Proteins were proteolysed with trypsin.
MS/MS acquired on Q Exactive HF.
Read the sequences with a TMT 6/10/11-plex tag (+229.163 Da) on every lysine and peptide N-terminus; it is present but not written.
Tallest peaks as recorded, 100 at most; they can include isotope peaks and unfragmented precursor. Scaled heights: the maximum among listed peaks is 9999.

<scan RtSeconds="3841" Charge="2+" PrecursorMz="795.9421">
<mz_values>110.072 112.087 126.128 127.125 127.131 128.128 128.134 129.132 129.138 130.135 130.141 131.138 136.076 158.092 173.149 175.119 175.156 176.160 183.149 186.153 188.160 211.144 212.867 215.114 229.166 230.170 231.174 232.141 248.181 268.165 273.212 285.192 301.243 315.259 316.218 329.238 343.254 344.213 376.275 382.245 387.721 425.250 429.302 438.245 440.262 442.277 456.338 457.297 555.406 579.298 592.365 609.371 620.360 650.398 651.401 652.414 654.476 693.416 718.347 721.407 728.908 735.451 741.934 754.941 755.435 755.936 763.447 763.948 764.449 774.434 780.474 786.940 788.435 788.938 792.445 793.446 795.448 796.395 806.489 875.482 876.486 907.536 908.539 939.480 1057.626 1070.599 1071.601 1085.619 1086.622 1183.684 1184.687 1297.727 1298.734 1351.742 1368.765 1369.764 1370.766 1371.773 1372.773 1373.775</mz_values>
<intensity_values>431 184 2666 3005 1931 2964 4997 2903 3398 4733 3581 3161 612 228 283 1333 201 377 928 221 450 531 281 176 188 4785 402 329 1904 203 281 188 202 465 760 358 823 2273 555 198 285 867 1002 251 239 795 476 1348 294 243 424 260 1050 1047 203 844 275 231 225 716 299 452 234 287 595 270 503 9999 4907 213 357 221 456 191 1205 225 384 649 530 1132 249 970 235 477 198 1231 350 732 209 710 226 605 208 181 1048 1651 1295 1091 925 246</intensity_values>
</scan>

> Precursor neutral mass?
That works out to 1589.870 Da: (m/z − 1.00728) × 2.

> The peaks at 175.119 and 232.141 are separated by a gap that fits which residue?
The spacing comes out at 57.022. That corresponds to glycine (G), residue mass 57.021.

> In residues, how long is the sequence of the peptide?
Number of residues: 12.

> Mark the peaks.
precursor-CH4SO++ 763.948
tag reporter 128.134
a5 764.449
intact tag 230.170
tag reporter 130.135
tag reporter 130.141
tag reporter 129.138
tag reporter 131.138
tag reporter 127.125
tag reporter 128.128
tag reporter 129.132
tag reporter 126.128
b1 344.213
tag reporter 127.131
b2 457.297
y1 175.119
y10-CH4SO 1070.599
b5 792.445
b6-CH4SO 875.482
b3 620.360
a2 429.302
y9-CH4SO 907.536
y4-NH3 425.250
y6 652.414
y4 442.277
a1 316.218
b8-CH4SO 1085.619
b4 721.407
y11-CH4SO 1183.684
Y immonium 136.076
y8-CH4SO 806.489
b6 939.480
y7-CH4SO 735.451
a3 592.365
intact tag iso1 231.174
y10-CH4SO iso1 1071.601
y2 232.141
b6-CH4SO iso1 876.486
y9-CH4SO iso1 908.539
a4 693.416
y1-NH3 158.092
y11-CH4SO iso1 1184.687
b5 iso1 793.446
precursor-H2O++ 786.940
b5-H2O 774.434
b8-CH4SO iso1 1086.622
internal PIG 268.165
R-NH3 immonium 112.087
y2-NH3 215.114

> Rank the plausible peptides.
#1 NLYTAM(ox)PLPIGR (0.99)

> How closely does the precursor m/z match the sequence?
Calc. m/z 795.9474, error -6.7 ppm.

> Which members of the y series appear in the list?
y1, y2, y4 and y6.

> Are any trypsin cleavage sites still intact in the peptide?
No.

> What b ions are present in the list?
b1, b2, b3, b4, b5 and b6.